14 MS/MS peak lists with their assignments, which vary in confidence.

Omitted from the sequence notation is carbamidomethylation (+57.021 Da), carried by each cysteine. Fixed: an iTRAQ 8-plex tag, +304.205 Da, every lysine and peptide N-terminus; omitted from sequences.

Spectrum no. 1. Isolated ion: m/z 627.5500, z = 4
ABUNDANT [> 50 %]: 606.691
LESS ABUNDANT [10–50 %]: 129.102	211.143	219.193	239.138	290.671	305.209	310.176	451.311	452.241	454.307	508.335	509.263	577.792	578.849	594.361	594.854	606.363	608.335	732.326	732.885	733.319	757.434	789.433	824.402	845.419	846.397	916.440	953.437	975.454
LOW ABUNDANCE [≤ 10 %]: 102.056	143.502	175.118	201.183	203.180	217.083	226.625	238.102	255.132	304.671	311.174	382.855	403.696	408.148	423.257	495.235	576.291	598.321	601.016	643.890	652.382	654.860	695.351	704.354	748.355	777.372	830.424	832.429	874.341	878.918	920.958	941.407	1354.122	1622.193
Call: M(ox)GVSEEM(ox)LGRS(ph)FNGSGK via the M+1 peak [0.90]; else M(ox)GVSEEM(ox)LGRSFNGS(ph)GK via the M+1 peak [0.05]
The site of the modification is ambiguous.
Peak labels under the best match:
102.056: immonium E
305.209: cleaved tag
451.311: y1
452.241: b1
508.335: y2
509.263: b2
598.321: y9-H3PO4^2+
608.335: b3
652.382: y4
654.860: y10-H3PO4^2+
695.351: b4
748.355: b11-H3PO4^2+
777.372: y11^2+
824.402: b5
878.918: b13-H3PO4^2+
941.407: y14-NH3^2+
953.437: b6

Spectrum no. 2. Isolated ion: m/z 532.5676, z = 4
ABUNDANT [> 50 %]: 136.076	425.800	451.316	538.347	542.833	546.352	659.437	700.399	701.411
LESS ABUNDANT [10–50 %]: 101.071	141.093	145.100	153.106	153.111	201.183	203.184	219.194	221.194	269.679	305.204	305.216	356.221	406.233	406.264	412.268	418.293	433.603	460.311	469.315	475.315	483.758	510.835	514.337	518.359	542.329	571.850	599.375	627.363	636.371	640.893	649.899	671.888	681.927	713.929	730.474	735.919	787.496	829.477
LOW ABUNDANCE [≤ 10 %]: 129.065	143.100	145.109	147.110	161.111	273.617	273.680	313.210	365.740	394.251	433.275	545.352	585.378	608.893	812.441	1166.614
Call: LKSM(ox)LTQYSK [0.99]
Peak labels:
101.071: immonium Q
136.076: immonium Y
269.679: y2^2+
305.216: cleaved tag
406.233: y4-H2O^2+
418.293: b1
425.800: b2^2+
451.316: y1
460.311: b3-H2O^2+
469.315: b3^2+
538.347: y2
542.833: b4^2+
599.375: b5^2+
640.893: b6-H2O^2+
649.899: b6^2+
701.411: y3
713.929: b7^2+
812.441: y4-NH3

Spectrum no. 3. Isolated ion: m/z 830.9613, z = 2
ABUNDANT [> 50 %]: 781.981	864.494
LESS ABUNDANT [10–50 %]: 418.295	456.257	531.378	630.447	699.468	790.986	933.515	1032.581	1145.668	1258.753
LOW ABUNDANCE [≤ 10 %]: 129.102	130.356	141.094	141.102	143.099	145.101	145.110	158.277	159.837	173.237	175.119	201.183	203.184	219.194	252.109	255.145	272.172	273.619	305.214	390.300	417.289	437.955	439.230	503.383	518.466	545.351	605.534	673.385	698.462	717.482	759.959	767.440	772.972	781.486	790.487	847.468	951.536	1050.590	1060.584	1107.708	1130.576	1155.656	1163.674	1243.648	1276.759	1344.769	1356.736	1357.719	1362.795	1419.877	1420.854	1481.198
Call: LLVS(ph)PPTLPSPR [0.99]
Peak labels:
175.119: y1
255.145: y2-NH3
272.172: y2
305.214: cleaved tag
390.300: a1
418.295: b1
439.230: y4-NH3
456.257: y4
503.383: a2
531.378: b2
630.447: b3
699.468: b4-H3PO4
767.440: y7
781.981: precursor-H3PO4^2+
847.468: y8-NH3
864.494: y8
933.515: y9-H3PO4
1032.581: y10-H3PO4
1107.708: b8-H3PO4
1145.668: y11-H3PO4
1243.648: y11

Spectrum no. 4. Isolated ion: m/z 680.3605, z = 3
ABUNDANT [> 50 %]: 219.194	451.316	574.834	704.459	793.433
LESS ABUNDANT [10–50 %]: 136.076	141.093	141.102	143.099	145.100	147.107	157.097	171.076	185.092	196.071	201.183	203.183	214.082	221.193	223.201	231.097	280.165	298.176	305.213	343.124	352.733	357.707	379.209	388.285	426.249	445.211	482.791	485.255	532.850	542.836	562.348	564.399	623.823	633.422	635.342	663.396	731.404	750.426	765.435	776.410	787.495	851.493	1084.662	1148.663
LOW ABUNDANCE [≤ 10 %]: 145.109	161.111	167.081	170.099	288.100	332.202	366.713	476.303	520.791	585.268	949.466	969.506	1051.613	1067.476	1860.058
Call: unknown

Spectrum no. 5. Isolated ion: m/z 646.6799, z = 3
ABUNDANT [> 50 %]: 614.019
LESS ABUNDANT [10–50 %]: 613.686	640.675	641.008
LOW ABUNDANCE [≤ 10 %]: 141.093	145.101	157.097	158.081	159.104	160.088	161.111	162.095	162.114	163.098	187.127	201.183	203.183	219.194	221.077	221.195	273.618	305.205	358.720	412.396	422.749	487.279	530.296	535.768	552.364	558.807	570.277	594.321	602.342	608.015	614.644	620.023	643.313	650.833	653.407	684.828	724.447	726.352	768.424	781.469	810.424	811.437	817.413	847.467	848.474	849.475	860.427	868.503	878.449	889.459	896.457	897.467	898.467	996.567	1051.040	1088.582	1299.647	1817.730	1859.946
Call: SRVS(ph)QQSGATTK [0.60]; else S(ph)RVSQQSGATTK [0.40]
The site of the modification is ambiguous.
Peak labels under the best match:
358.720: b4-H3PO4^2+
422.749: b5-H3PO4^2+
530.296: b7-H3PO4^2+
535.768: b6^2+
552.364: y2
558.807: b8-H3PO4^2+
570.277: b7-H2O^2+
594.321: b9-H3PO4^2+
614.019: precursor-H3PO4^3+
640.675: precursor-H2O^3+
641.008: precursor-NH3^3+
643.313: b9^2+
653.407: y3
684.828: b10-H2O^2+
724.447: y4
781.469: y5
868.503: y6
996.567: y7

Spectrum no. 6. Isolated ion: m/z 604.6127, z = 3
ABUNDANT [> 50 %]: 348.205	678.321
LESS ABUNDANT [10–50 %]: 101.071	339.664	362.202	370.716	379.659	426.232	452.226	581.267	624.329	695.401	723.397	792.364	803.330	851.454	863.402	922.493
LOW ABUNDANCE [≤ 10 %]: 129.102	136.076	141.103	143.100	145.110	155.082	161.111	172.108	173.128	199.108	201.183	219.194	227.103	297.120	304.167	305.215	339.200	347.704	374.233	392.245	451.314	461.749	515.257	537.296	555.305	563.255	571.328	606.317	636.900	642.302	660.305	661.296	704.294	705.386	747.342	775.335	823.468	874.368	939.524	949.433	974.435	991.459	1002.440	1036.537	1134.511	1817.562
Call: SYS(ph)VQANPEGGRY [0.90]; else S(ph)YSVQANPEGGRY [0.05]
The site of the modification is ambiguous.
Peak labels under the best match:
101.071: immonium Q
136.076: immonium Y
199.108: int(PE-CO)
227.103: int(PE)
305.215: cleaved tag
339.664: y6^2+
392.245: b1
452.226: y4
537.296: b2-H2O
555.305: b2
563.255: y5-H2O
581.267: y5
624.329: b3-H3PO4
660.305: y6-H2O
661.296: y6-NH3
678.321: y6
704.294: b3-H2O
723.397: b4-H3PO4
775.335: y7-NH3
792.364: y7
851.454: b5-H3PO4
863.402: y8
922.493: b6-H3PO4
949.433: b5
974.435: y9-NH3
991.459: y9
1036.537: b7-H3PO4
1134.511: b7

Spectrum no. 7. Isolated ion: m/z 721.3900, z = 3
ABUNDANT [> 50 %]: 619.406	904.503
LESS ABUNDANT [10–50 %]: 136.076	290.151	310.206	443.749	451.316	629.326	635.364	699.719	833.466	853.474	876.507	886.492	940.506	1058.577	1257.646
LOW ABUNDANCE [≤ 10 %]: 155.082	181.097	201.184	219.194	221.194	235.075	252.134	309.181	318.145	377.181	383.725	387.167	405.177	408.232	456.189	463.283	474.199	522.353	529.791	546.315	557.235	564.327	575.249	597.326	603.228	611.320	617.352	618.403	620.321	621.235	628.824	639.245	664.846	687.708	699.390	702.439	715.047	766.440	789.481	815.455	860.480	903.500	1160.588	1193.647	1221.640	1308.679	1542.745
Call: SATAPTAPGYSSM(ox)PAK via the M+1 peak [0.99]
Peak labels:
136.076: immonium Y
155.082: int(PG)
235.075: int(SM(ox))
310.206: y3^2+
318.145: int(PGY)
383.725: y4^2+
405.177: int(PGYS)
451.316: y1
463.283: b2
522.353: y2
546.315: b3-H2O
564.327: b3
597.326: y9-CH4SO^2+
617.352: b4-H2O
619.406: y3
620.321: y9-H2O^2+
629.326: y9^2+
635.364: b4
639.245: int(PGYSSM(ox))
664.846: y10^2+
699.719: precursor-CH4SO^3+
702.439: y4-CH4SO
715.047: precursor-H2O^3+
766.440: y4
789.481: y5-CH4SO
815.455: b6-H2O
833.466: b6
853.474: y5
876.507: a7
886.492: b7-H2O
904.503: b7
940.506: y6
1058.577: b9
1160.588: y8
1193.647: a10
1221.640: b10
1257.646: y9
1308.679: b11
1542.745: b13

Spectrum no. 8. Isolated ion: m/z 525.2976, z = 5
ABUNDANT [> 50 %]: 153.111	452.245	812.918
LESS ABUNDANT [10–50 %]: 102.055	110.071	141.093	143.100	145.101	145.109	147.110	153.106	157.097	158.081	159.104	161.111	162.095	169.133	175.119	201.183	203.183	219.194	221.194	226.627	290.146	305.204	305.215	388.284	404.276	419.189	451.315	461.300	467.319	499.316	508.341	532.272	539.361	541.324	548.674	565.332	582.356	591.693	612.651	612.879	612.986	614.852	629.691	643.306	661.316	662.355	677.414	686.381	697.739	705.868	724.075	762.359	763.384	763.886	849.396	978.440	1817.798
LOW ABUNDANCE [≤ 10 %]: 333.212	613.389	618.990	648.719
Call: no confident match

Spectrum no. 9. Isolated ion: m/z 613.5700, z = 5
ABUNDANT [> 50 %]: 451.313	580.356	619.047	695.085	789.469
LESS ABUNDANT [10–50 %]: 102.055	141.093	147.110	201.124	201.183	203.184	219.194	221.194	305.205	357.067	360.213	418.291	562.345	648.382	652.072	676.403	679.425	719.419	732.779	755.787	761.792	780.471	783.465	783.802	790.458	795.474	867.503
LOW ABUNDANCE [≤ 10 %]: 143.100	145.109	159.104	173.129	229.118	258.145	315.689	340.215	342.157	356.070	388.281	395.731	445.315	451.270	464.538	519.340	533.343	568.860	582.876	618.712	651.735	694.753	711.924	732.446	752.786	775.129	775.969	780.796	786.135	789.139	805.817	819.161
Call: LTEAAEKAKVELSTVEK via the M+1 peak [0.99]
Peak labels:
102.055: immonium E
173.129: int(LS-CO)
201.124: int(LS)
229.118: int(VE)
305.205: cleaved tag
340.215: y3^2+
418.291: b1
451.313: y1
519.340: b2
562.345: y2-H2O
580.356: y2
619.047: b9^3+
648.382: b3
652.072: b10^3+
676.403: b7^2+
679.425: y3
695.085: b11^3+
711.924: b8^2+
719.419: b4
732.446: int(AKVE)
732.779: b12^3+
761.792: b13^3+
780.471: y4
790.458: b5
795.474: b14^3+
805.817: y14^3+
867.503: y5

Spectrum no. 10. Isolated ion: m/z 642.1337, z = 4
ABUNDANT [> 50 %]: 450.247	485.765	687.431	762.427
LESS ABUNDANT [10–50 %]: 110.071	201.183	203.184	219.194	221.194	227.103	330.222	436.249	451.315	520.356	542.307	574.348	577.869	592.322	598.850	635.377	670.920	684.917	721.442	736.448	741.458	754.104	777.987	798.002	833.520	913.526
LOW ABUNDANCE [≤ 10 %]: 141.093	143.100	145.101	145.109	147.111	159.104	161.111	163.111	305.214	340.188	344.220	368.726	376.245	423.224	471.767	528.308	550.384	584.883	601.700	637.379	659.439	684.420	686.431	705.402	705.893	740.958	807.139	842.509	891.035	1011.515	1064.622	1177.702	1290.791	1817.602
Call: ASELGHALLVDDGKVK via the M+1 peak [0.99]
Peak labels:
110.071: immonium H
305.214: cleaved tag
376.245: b1
450.247: b6^2+
451.315: y1
485.765: b7^2+
520.356: y4^2+
542.307: b8^2+
550.384: y2
577.869: y5^2+
592.322: b3
598.850: b9^2+
601.700: y11^3+
635.377: y6^2+
637.379: precursor-H2O^4+
684.917: y7^2+
705.402: b4
705.893: b11^2+
741.458: y8^2+
762.427: b5
798.002: y9^2+
833.520: y10^2+

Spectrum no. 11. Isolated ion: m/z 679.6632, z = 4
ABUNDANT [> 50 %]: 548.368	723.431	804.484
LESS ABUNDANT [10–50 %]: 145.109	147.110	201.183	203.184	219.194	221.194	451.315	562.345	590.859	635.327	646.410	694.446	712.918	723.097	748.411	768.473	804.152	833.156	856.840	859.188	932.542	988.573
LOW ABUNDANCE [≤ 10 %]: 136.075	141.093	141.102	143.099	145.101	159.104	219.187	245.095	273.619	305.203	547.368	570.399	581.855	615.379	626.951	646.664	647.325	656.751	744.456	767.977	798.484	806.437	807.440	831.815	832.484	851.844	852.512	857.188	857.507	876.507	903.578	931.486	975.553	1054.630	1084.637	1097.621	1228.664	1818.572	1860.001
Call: TNDIKPFPKVDPK [0.99]
Peak labels:
451.315: y1
548.368: y2
581.855: b5-H2O^2+
590.859: b5^2+
635.327: b3
646.410: y6^2+
656.751: y9^3+
694.446: y10^3+
712.918: b7^2+
723.431: b11^3+
744.456: y4-H2O
748.411: b4
768.473: y8^2+
988.573: int(PFPKVD)
1084.637: b11^2+

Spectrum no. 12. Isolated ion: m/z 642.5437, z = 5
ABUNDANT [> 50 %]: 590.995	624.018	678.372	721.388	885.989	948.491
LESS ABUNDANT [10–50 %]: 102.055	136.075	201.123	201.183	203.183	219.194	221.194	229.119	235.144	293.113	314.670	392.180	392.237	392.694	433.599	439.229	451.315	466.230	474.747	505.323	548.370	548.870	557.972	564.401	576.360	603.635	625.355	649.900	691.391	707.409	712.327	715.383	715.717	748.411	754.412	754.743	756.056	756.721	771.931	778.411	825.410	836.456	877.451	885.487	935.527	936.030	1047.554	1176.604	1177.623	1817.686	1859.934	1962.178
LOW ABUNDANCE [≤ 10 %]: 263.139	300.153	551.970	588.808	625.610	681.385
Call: SLADGEAVEYVVEEDSN(deam)GRKK [0.90]
Peak labels:
102.055: immonium E
136.075: immonium Y
201.123: int(VE-CO)
229.119: int(VE)
235.144: int(YV-CO)
263.139: int(YV)
293.113: int(EY)
300.153: int(LAD)
392.180: int(VEY)
392.237: b1
433.599: y6^3+
451.315: y1
505.323: b2
548.370: a3
548.870: y4^2+
557.972: y9^3+
576.360: b3
590.995: y10^3+
624.018: y11^3+
649.900: y6^2+
678.372: y12^3+
691.391: b4
707.409: y7^2+
721.388: y13^3+
748.411: b5
754.412: y14^3+
754.743: y14^3+ 13C
771.931: y8^2+
836.456: y9^2+
877.451: b6
885.989: y10^2+
935.527: y11^2+
936.030: y11^2+ 13C
948.491: b7
1047.554: b8
1176.604: b9
1177.623: b9 13C

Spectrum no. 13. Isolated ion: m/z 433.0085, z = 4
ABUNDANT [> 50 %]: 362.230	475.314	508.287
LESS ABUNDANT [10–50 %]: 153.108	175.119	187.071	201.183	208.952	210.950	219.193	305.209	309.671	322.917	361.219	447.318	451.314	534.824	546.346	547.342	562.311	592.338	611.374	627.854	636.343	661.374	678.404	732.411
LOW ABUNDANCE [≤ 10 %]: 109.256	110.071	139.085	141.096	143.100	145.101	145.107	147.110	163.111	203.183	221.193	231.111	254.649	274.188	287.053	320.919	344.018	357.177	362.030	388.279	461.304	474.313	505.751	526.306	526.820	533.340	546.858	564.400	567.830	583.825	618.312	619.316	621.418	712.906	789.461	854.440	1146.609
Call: GLADKQFSVR [0.99]
Peak labels:
175.119: y1
187.071: int(AD)
254.649: y4^2+
274.188: y2
305.209: cleaved tag
309.671: y5-H2O^2+
361.219: y3
362.230: b1
447.318: a2
475.314: b2
508.287: y4
526.306: y6-NH3^2+
534.824: y6^2+
546.346: b3
547.342: b5^2+
583.825: y7-NH3^2+
592.338: y7^2+
611.374: b6^2+
619.316: y5-NH3
627.854: y8^2+
636.343: y5
661.374: b4

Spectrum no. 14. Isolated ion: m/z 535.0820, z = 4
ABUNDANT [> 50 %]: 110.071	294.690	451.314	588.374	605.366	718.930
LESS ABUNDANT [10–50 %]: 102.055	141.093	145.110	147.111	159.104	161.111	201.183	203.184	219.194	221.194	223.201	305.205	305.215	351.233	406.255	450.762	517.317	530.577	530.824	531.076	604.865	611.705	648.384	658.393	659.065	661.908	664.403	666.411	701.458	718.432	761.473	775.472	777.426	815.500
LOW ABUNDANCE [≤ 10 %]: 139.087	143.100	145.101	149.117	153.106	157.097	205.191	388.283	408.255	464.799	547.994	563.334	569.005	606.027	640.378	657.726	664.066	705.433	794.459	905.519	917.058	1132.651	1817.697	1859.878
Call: TELEKLNLHK [0.99]
Peak labels:
102.055: immonium E
110.071: immonium H
294.690: y2^2+
305.215: cleaved tag
351.233: y3^2+
406.255: b1
408.255: y4^2+
451.314: y1
464.799: y5^2+
530.577: precursor-H2O^4+
530.824: precursor-NH3^4+
531.076: precursor-NH3^4+ 13C
588.374: y2
605.366: b5^2+
648.384: b3
661.908: b6^2+
701.458: y3
718.930: b7^2+
775.472: b8^2+
777.426: b4
815.500: y4

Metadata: The sample under study is from Phaeodactylum tricornutum. The measurements were made on LTQ Orbitrap Velos.